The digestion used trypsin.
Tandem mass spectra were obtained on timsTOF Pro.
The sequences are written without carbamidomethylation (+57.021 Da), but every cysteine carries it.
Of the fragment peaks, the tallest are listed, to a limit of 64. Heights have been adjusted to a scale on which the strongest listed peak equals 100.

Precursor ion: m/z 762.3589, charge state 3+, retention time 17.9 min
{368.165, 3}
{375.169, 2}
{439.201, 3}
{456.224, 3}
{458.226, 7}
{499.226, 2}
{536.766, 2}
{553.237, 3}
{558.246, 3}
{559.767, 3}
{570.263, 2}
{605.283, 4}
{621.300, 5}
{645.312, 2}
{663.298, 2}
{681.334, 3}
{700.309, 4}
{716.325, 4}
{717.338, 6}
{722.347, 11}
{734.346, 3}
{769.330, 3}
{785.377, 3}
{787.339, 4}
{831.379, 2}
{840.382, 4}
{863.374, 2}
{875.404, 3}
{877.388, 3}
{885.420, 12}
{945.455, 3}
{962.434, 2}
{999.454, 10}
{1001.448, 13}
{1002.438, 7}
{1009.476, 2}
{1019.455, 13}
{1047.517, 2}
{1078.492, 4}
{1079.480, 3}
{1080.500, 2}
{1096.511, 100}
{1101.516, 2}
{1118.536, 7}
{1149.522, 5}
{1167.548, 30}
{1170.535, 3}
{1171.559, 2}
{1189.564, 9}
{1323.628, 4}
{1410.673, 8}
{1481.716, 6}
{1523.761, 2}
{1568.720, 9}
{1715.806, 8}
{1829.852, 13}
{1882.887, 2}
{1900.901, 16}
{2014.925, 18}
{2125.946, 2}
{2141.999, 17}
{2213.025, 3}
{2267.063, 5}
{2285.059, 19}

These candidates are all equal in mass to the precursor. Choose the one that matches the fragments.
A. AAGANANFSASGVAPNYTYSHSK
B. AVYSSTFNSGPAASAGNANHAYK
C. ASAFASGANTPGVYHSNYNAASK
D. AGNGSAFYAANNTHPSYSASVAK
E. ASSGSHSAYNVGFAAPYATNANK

Candidate A, AAGANANFSASGVAPNYTYSHSK. Matching b and y ions: 22 for A, 1 for B, 2 for C, 0 for D and 0 for E.

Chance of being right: 99%
Assigned peaks:
ion	m/z
int PNY	375.17
b6-NH3	439.20
b6	456.22
b7-NH3	553.24
b7	570.26
y5	621.30
b8-NH3	700.31
b8	717.34
y6	722.35
b9-NH3	787.34
b10	875.40
y7	885.42
b11	962.43
y8	999.45
b12-H2O	1001.45
b12-NH3	1002.44
b12	1019.46
y9-H2O	1078.49
y9-NH3	1079.48
y9	1096.51
b13-NH3	1101.52
b13	1118.54
y10-H2O	1149.52
y10	1167.55
b14-H2O	1171.56
b14	1189.56
y12	1323.63
y13	1410.67
y14	1481.72
y15	1568.72
y16	1715.81
y17	1829.85
y18-H2O	1882.89
y18	1900.90
y19	2014.93
y21-NH3	2125.95
parent	2285.06